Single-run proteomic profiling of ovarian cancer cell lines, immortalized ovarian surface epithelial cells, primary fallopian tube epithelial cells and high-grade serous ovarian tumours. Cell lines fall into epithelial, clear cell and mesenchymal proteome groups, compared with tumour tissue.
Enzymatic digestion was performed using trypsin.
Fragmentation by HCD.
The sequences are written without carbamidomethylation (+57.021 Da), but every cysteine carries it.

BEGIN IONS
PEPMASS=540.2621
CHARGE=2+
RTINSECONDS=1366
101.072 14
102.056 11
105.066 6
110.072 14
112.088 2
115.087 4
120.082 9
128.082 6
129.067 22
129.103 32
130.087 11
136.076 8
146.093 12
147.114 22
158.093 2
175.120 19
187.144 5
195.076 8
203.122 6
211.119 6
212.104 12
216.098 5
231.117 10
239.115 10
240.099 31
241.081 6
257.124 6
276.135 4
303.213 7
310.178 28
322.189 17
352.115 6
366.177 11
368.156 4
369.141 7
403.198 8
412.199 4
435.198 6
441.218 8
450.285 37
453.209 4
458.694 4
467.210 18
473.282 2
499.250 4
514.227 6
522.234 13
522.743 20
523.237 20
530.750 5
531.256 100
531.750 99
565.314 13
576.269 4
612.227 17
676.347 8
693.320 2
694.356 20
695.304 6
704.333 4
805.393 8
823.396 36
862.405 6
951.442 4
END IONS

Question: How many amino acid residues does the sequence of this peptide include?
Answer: The peptide has 8 residues.

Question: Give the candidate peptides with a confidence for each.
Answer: QQEEDFRK
Confidence in the match: 99%

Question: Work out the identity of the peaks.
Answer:
| m/z | ion |
|---|---|
| 101.072 | a(1) |
| 102.056 | immonium E |
| 112.088 | immonium R-NH3 |
| 120.082 | immonium F |
| 129.103 | y(1)-H2O |
| 130.087 | y(1)-NH3 |
| 147.114 | y(1) |
| 239.115 | b(2)-H2O |
| 240.099 | b(2)-NH3 |
| 257.124 | b(2) |
| 303.213 | y(2) |
| 368.156 | b(3)-H2O |
| 369.141 | b(3)-NH3 |
| 403.198 | y(6)-H2O^2 |
| 412.199 | y(6)^2 |
| 450.285 | y(3) |
| 458.694 | b(7)-NH3^2 |
| 467.210 | b(7)^2 |
| 531.256 | precursor-H2O^2 |
| 531.750 | precursor-NH3^2 |
| 565.314 | y(4) |
| 612.227 | b(5)-H2O |
| 676.347 | y(5)-H2O |
| 694.356 | y(5) |
| 805.393 | y(6)-H2O |
| 823.396 | y(6) |
| 951.442 | y(7) |

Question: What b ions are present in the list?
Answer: b2 and b7.